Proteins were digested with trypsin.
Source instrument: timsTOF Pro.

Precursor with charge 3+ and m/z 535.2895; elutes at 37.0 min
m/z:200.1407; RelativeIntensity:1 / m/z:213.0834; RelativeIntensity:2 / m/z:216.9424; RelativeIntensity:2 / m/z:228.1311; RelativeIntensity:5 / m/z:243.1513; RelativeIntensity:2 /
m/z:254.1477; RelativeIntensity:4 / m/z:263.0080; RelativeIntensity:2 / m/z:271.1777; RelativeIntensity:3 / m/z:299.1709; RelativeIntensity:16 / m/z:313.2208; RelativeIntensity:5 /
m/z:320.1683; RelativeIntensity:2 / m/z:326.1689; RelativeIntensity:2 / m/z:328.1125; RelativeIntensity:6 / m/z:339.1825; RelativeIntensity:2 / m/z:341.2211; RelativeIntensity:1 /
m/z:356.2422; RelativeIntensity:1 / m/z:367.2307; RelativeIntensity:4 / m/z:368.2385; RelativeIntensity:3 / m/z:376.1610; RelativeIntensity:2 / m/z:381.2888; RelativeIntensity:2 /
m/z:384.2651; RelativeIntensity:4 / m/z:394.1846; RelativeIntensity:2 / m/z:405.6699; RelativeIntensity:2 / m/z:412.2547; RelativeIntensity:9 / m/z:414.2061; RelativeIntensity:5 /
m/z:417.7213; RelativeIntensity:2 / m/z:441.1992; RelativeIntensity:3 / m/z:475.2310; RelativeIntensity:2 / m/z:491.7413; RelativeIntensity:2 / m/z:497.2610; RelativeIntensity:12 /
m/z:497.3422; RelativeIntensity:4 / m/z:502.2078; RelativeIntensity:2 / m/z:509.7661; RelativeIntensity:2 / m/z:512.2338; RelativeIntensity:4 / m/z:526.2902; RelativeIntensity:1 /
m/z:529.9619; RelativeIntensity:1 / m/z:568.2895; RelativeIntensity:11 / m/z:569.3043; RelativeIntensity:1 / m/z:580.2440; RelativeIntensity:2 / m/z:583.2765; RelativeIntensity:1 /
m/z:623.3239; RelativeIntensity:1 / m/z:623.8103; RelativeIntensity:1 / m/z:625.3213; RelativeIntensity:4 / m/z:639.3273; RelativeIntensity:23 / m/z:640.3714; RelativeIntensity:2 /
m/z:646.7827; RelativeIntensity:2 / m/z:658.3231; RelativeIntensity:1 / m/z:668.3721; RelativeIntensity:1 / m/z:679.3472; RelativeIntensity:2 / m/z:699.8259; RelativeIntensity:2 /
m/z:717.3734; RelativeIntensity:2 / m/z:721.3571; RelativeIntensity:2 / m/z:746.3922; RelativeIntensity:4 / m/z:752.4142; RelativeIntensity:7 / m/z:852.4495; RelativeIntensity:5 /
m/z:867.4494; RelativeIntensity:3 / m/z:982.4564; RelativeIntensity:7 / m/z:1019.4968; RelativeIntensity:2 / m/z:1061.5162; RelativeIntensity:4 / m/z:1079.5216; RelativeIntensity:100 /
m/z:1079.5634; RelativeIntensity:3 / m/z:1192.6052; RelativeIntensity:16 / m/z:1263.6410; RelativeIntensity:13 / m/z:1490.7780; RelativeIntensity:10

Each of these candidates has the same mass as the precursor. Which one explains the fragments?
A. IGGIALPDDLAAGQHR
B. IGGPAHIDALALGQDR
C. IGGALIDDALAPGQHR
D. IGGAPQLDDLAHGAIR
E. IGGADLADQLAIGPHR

A. Number of matched b and y ions: 17 for A, 4 for B, 9 for C, 5 for D and 5 for E.

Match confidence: near certain, 99%
Peaks accounted for:
- 200.14: a3
- 228.13: b3
- 299.17: int. GGIA
- 313.22: a4
- 320.17: y6(2+)
- 326.17: int. LPD
- 328.11: int. PDD
- 341.22: b4
- 394.18: int. AGQH
- 412.25: b5
- 441.20: int. LPDD
- 491.74: y9(2+)
- 497.26: y4
- 512.23: int. PDDLA
- 568.29: y5
- 623.32: y12-H2O(2+)
- 623.81: y12-NH3(2+)
- 639.33: y6
- 717.37: y14(2+)
- 752.41: y7
- 852.45: b9
- 867.45: y8
- 982.46: y9
- 1061.52: y10-H2O
- 1079.52: y10
- 1192.61: y11
- 1263.64: y12
- 1490.78: y15